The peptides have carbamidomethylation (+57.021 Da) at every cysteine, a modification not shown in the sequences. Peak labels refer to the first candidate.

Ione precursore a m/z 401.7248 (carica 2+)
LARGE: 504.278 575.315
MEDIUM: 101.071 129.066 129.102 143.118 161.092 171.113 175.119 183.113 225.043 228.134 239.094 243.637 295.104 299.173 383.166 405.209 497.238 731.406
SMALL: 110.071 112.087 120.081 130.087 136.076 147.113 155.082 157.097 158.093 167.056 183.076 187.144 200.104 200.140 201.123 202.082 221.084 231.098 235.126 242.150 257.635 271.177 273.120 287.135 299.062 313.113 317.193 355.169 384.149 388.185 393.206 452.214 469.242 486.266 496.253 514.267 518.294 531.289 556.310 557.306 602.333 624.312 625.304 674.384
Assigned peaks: 101.07 a2; 112.09 imm. R-17; 129.07 b2; 129.10 internal-GV-28; 143.12 internal-VA-28; 157.10 internal-GV; 158.09 y1-17; 171.11 internal-VA; 175.12 y1; 183.11 internal-VT-18; 200.14 a3; 201.12 internal-VT; 228.13 b3; 231.10 internal-TE; 243.64 y4-18^2; 271.18 a4; 287.14 y2-17; 299.17 b4; 388.19 y3-17; 405.21 y3; 486.27 y4-18; 504.28 y4; 557.31 y5-18; 575.32 y5; 674.38 y6; 731.41 y7
Best hit: AGVAVTER
Chance of being right: 99%
Modifications: none; Formula: C33H59N11O12; Calculated mass: 801.4345 Da; Explained intensity: 64%; Bond coverage: 6 of 7; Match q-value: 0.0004; Source protein: Dihydrolipoyl dehydrogenase (C7S16_1345, A0AAW9D3B6); Protein positions: 402-409; Organism: Burkholderia thailandensis; Order taken from the database: T6-E7

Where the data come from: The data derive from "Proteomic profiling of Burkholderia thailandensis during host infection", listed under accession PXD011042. The study covers Homo sapiens and Burkholderia thailandensis. Sample conditions: extract: total lysate (input); fraction: gel band 10. Protease for the digest: trypsin. Tandem mass spectra were obtained on Q Exactive.